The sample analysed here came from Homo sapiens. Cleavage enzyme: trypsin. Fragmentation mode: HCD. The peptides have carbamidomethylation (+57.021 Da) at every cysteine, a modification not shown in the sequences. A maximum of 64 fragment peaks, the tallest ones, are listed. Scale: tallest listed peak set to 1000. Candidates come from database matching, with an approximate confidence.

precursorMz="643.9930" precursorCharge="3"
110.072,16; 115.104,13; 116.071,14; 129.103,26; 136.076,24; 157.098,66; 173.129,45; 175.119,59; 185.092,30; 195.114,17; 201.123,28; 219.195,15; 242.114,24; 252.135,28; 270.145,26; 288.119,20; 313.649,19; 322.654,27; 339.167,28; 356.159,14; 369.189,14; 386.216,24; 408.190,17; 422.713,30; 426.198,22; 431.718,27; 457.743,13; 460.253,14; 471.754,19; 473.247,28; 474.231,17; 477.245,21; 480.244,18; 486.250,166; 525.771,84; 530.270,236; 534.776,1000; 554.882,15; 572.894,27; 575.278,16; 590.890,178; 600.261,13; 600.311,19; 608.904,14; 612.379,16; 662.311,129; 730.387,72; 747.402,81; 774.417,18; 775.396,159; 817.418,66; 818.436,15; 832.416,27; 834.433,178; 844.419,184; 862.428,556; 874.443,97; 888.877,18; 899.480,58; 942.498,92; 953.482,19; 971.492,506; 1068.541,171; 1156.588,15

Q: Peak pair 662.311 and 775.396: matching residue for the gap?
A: The interval measures 113.085 and matches leucine or isoleucine (L/I), residue mass 113.084.

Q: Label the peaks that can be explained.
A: y1 = 175.119, y3 = 386.216, y4 = 473.247, y5 = 530.270, y7 = 730.387, y8 = 817.418, y9 = 874.443, y10 = 971.492, y10++ = 486.250, y11 = 1068.541, y11++ = 534.776, b4 = 474.231, b5 = 575.278, b6 = 662.311, b7 = 775.396, b8 = 862.428, b8++ = 431.718, b9++ = 480.244, y3-NH3 = 369.189, y10-H2O = 953.482, y10-H2O++ = 477.245, y11-H2O++ = 525.771, b6-H2O++ = 322.654, b8-H2O = 844.419, b8-H2O++ = 422.713, a7 = 747.402, a8 = 834.433, internal SP-CO = 157.098, internal SI-CO = 173.129, internal SP = 185.092, internal PP = 195.114, internal SI = 201.123, internal PGS = 242.114, internal PPG = 252.135, internal SPPG = 339.167, internal GSPN = 356.159, internal PPGSS = 426.198

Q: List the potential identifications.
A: RTSETSISPPGSSIGSPNR
Certainty: 99%

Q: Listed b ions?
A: b4, b5, b6, b7, b8 and b9.

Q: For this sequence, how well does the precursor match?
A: Using the theoretical m/z of 643.9923, one obtains an error of +1.0 ppm.